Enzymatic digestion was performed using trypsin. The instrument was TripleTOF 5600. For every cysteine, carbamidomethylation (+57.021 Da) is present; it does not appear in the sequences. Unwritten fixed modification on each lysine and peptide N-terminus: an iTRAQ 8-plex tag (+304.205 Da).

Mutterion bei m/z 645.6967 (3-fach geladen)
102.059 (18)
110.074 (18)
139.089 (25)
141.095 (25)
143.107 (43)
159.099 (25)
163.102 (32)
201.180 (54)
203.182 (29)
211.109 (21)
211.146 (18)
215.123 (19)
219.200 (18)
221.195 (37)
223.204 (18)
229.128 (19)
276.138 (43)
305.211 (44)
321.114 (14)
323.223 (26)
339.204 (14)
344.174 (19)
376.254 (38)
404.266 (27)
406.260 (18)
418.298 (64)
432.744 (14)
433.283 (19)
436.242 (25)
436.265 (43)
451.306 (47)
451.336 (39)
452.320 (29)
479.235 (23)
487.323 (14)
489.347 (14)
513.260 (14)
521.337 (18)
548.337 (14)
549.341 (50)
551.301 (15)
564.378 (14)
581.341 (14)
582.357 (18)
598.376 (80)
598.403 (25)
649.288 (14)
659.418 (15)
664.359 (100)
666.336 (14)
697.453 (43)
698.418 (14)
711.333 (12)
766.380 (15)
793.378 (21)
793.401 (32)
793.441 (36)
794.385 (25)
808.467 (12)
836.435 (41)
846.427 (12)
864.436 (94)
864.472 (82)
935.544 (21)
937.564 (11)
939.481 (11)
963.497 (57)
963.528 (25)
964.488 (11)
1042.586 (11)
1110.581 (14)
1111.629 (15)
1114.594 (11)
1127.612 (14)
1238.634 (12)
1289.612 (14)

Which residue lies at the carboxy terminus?
Lysine [K].

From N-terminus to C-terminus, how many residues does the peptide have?
Residue count: 11.

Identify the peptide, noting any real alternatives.
MLDEAVFQVFK
Chance of being right: 99%
Other possibilities: nothing close

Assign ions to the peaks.
| m/z | ion |
|---|---|
| 305.211 | tag ion |
| 436.242 | b1 |
| 521.337 | a2 |
| 549.341 | b2 |
| 598.376 | y2 |
| 664.359 | b3 |
| 697.453 | y3 |
| 793.401 | b4 |
| 808.467 | y4-NH3 |
| 846.427 | b5-H2O |
| 864.436 | b5 |
| 963.497 | b6 |
| 1110.581 | b7 |
| 1238.634 | b8 |